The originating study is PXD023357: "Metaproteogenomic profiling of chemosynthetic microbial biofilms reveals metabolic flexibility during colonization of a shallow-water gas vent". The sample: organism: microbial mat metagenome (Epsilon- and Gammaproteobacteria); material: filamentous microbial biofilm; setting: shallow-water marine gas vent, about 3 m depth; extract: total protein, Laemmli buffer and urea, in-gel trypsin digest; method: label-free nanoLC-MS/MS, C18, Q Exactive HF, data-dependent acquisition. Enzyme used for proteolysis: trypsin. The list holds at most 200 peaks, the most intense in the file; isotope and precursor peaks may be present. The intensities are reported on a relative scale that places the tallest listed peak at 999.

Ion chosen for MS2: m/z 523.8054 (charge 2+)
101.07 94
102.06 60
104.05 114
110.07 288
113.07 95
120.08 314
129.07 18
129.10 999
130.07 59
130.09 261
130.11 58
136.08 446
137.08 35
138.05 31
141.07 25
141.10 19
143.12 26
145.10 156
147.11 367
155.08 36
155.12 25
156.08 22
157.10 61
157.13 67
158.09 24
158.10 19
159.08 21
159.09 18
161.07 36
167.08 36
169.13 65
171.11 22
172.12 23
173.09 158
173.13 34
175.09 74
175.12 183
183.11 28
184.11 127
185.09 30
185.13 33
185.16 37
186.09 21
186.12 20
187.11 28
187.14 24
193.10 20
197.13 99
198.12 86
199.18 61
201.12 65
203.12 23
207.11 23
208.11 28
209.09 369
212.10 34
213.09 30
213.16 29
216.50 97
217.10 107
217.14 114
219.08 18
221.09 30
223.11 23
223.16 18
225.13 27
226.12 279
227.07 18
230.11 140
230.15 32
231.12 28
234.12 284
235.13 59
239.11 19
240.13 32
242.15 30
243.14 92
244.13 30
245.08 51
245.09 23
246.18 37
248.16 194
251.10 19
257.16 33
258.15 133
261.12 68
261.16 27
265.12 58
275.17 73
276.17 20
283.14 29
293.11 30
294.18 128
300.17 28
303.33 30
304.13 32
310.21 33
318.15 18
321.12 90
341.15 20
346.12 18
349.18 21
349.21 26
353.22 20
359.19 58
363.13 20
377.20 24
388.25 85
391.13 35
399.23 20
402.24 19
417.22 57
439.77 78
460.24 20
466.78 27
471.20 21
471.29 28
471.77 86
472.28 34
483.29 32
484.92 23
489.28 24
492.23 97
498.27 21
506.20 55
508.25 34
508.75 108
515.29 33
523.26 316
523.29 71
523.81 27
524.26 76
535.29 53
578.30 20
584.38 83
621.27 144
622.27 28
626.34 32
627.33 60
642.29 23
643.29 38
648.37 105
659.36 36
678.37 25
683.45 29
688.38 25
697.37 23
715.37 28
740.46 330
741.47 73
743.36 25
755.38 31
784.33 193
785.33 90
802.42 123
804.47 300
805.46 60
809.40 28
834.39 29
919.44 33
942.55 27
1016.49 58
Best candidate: NKGVLM(+15.99)LQK
Reliability: high, 99%
Alternative assignments: -
Precursor error: +0.8 ppm
Intensity explained: 32%
Cleavages seen: 8 of 8
Residues the ladder does not order: none
Peaks accounted for: 147.11: y1 +K; 275.17: y2 +Q; 388.25: y3 +L; 535.29: y4 +M(+15.99); 648.37: y5 +L; 804.47: y7 +GV; 466.78: y8 2+ +K; 243.14: b2 +NK; 300.17: b3 +G; 399.23: b4 +V; 659.36: b6 +LM(+15.99); 129.10: y1-H2O; 130.09: y1-NH3; 257.16: y2-H2O; 258.15: y2-NH3; 471.29: y4-CH4SO; 584.38: y5-CH4SO; 683.45: y6-CH4SO; 740.46: y7-CH4SO; 225.13: b2-H2O; 226.12: b2-NH3; 283.14: b3-NH3; 515.29: parent-NH3 2+; 523.81: parent 2+; 101.07: Q immonium; 104.05: M immonium; 130.11: y1-H2O iso1; 741.47: y7-CH4SO iso1; 805.46: y7 iso1